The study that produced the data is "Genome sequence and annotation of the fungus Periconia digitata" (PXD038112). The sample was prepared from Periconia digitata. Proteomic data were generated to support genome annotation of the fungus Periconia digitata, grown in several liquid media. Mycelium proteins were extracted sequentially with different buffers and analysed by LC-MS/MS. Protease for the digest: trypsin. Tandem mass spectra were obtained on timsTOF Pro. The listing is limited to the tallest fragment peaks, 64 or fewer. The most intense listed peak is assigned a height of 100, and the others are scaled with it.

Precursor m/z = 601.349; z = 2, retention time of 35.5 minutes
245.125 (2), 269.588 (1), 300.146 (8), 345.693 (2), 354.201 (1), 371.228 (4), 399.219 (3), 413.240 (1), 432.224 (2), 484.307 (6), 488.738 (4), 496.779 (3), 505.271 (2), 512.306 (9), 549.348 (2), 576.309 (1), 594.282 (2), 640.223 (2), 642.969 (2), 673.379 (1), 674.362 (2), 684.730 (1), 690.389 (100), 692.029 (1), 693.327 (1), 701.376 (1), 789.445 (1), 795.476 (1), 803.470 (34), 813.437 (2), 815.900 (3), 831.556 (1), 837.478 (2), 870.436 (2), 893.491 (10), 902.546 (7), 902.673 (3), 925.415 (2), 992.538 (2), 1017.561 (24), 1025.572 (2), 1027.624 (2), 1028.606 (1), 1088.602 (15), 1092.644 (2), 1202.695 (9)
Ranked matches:
1) IADVLPFGTLR | 0.99
Modified residues: none | Molecular formula: C56H92N14O15 | Bonds covered: 6 of 10 | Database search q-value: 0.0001 | Source protein: Aminoacyl-transfer RNA synthetases class-II family profile domain-containing protein (PDIGIT_LOCUS12513, A0A9W4UQN2) | Position in protein: 542-552
Ion assignments: internal-PF = 245.125, y6++ = 345.693, a4+ = 371.228, b4+ = 399.219, a5+ = 484.307, b5+ = 512.306, y5-NH3+ = 576.309, y6+ = 690.389, y7+ = 803.470, b8+ = 813.437, y8+ = 902.546, y9+ = 1017.561, y10+ = 1088.602